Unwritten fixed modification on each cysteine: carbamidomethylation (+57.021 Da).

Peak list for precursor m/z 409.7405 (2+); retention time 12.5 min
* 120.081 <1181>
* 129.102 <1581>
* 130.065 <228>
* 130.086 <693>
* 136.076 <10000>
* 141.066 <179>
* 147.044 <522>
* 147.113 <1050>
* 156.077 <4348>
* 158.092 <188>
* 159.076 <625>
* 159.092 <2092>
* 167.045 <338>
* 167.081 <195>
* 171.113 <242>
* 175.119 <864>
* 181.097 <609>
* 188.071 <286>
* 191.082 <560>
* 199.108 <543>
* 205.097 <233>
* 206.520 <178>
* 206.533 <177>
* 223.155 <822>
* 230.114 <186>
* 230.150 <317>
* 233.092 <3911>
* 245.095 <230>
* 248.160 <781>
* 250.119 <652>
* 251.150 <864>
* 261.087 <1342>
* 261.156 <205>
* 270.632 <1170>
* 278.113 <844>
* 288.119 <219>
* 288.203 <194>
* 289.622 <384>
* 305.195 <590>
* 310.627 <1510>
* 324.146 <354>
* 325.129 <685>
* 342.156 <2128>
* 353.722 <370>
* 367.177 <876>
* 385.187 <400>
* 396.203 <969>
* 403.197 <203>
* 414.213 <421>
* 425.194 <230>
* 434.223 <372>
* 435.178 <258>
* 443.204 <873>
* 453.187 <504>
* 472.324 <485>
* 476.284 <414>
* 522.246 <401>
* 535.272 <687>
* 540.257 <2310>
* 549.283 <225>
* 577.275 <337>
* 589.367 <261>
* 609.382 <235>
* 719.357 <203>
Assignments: {"y1 +R": 175.119, "y4 +SLT": 476.284, "y5 +I": 589.367, "b2 +TG": 159.076, "b3 +A": 230.114, "y1-NH3": 158.092, "b2-H2O": 141.066}
Candidate: TGAISLTR [0.70]; TQVTKNK [0.20]
Different peptides fit this precursor.
Measured neutral mass: 817.466 Da

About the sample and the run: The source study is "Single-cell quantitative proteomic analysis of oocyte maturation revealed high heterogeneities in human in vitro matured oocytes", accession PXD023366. The sample comes from Homo sapiens. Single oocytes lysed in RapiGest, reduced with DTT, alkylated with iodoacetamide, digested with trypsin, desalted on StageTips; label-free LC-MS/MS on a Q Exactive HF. Conditions of this sample: material: oocyte (single cell); time: germinal vesicle stage; treatment: none (immature). Protease used: trypsin. Fragmentation by HCD; spectra measured on Q Exactive HF.